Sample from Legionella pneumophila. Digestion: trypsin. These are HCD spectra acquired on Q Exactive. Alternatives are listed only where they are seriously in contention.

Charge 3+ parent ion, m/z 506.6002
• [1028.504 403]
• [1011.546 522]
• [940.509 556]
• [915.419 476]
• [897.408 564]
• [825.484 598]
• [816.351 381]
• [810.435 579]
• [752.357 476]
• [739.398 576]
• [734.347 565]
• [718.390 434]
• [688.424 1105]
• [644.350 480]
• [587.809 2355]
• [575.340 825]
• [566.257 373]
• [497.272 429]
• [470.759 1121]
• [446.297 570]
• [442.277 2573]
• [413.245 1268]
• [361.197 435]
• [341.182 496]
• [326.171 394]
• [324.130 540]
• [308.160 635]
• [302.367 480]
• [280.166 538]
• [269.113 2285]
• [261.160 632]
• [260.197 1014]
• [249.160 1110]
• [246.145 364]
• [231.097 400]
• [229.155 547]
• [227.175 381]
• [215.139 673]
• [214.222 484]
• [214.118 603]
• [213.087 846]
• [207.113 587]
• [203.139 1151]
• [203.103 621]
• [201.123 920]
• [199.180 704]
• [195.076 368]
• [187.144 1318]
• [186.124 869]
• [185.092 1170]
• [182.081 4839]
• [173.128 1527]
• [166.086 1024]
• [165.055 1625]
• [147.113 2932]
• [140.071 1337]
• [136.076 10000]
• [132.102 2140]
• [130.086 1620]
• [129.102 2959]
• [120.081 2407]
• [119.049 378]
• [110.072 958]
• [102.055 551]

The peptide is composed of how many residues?
13 residues.

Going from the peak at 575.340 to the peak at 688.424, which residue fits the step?
The gap equals 113.084 and corresponds to leucine or isoleucine (L/I), which has a residue mass of 113.084.

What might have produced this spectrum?
ETLYADHLESVIK
Conf.: almost certain, 99%

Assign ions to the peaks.
- imm(Y), 136.076
- y1-H2O, 129.102
- y1, 147.113
- y10(2+), 587.809
- y1-NH3, 130.086
- y7(2+), 413.245
- y8(2+), 470.759
- y6, 688.424
- y2, 260.197
- imm(H), 110.072
- b2-H2O, 213.087
- y5, 575.340
- y4-NH3(2+), 215.139
- a2, 203.103
- y7, 825.484
- y4, 446.297
- y8, 940.509
- a1, 102.055
- internal ADH, 324.130
- y9, 1011.546
- y11(2+), 644.350
- y9-H2O(2+), 497.272
- b2, 231.097
- b3-H2O, 326.171

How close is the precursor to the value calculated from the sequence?
theoretical_mz=506.5997; error=+1.0 ppm.

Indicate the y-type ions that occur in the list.
y1, y2, y4, y5, y6, y7, y8, y9, y10 and y11.